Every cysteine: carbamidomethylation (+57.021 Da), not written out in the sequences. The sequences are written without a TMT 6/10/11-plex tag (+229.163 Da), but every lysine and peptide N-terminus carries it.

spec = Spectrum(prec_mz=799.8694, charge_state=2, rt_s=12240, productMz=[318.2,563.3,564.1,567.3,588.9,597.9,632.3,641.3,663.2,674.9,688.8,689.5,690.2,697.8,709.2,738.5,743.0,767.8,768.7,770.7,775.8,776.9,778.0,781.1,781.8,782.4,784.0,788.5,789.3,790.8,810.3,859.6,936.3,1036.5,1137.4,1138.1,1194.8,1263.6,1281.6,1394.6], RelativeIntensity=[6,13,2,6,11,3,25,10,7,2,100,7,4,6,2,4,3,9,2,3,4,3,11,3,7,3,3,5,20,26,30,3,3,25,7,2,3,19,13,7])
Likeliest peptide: GSECFPETGSLW - very strong
Mods: only the fixed ones
Formula: C68[13C]4H104N15[15N]O23S
Calculated mass: 1597.7285 Da
Error: -2.7 ppm
Backbone bonds with an ion: 6 of 11
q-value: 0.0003
Termini: one end was not made by the enzyme
Stretches of unproven order: G1-C4, P6-E7, G9-S10
Annotation: 318.2 [y2], 563.3 [y5], 564.1 [y5 M+1], 663.2 [b4], 782.4 [a5], 789.3 [y7], 790.8 [precursor-H2O++], 810.3 [b5], 936.3 [y8], 1036.5 [b7], 1137.4 [b8], 1263.6 [b10-H2O], 1281.6 [b10], 1394.6 [b11]

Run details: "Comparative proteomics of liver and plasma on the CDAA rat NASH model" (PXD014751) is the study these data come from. Taxonomy: Rattus norvegicus. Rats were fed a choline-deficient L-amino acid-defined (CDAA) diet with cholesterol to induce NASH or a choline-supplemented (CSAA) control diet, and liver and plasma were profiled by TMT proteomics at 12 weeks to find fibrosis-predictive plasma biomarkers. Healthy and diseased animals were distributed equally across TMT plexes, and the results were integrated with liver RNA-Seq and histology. Experimental condition: strain: Han Wistar (RjHan:WI); time: 12 weeks on diet; diet: CDAA and CSAA animals mixed in one TMT plex. The enzyme used for digestion was trypsin. Spectra were recorded on Orbitrap Fusion Lumos using CID fragmentation. Expect fragment mass errors of up to 0.5 m/z.